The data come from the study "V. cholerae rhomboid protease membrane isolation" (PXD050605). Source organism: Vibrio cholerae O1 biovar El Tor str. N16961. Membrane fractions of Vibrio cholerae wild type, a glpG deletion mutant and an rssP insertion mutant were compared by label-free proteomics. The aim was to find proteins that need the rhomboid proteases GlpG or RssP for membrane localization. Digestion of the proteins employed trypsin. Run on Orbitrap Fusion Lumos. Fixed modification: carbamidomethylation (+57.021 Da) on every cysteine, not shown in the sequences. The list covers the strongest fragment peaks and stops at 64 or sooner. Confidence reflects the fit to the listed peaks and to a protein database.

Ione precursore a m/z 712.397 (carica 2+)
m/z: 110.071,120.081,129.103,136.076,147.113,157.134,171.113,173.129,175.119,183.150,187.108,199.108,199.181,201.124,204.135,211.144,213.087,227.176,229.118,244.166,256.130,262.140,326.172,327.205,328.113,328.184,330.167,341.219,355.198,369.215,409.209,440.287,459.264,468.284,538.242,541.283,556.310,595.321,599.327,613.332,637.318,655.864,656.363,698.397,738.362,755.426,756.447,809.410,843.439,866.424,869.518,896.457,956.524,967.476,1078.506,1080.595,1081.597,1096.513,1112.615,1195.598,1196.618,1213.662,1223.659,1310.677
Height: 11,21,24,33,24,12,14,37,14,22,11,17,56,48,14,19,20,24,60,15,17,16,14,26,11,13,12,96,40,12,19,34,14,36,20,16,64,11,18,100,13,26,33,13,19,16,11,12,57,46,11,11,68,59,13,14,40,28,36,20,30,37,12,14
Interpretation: IPTGVLMVGPPGTGK
Probability correct: 0.90
Molecular formula: C64H110N16O18S
Calculated monoisotopic mass: 1422.7905 Da
Share of listed intensity explained: 46%
Bonds covered: 10 of 14
Species: Vibrio cholerae
Measured neutral mass: 1422.779 Da
Order not shown by the fragments: M7-V8, P10-T13
Fragment matches:
  129.103 y1-18
  147.113 y1
  183.150 a2
  187.108 y2-17
  204.135 y2
  211.144 b2
  256.130 internal PTG
  341.219 a4
  355.198 internal PTGV
  369.215 b4
  440.287 a5
  468.284 b5
  556.310 y6
  595.321 y7-18
  599.327 internal PTGVLM
  613.332 y7
  655.864 y14^2
  656.363 y14^2+i
  843.439 y9
  956.524 y10
  1112.615 y12
  1213.662 y13
Probable second peptide in the scan: LDVETGATVEFDK (2+), giving b2 229.118, y2 262.140, y3 409.209, y5 637.318, y7 809.410, y8 866.424, y9 967.476, y10 1096.513